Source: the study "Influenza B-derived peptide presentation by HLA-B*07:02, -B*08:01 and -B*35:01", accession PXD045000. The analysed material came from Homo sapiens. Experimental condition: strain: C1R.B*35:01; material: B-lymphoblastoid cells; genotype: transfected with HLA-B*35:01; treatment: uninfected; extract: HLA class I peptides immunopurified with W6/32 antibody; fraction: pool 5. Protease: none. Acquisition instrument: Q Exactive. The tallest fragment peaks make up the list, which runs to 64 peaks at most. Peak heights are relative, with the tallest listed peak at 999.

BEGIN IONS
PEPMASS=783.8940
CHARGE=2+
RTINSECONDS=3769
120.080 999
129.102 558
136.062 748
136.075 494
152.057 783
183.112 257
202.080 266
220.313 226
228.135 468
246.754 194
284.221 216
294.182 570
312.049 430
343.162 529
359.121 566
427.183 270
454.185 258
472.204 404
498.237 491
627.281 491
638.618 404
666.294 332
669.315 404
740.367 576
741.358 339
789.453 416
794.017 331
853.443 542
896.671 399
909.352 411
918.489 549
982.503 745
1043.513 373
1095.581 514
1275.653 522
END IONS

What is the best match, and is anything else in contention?
LNDELEIIEGM(+15.99)KF
How sure: 99%

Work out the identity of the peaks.
294.182: y2, 498.237: y4, 627.281: y5, 740.367: y6, 853.443: y7, 982.503: y8, 1095.581: y9, 228.135: b2, 343.162: b3, 472.204: b4, 789.453: y7-CH4SO, 918.489: y8-CH4SO, 1275.653: y11-CH4SO, 359.121: int(NDE), 120.080: imm(F)

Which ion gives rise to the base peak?
The m/z 120.080 peak is imm(F), meaning the immonium ion of phenylalanine.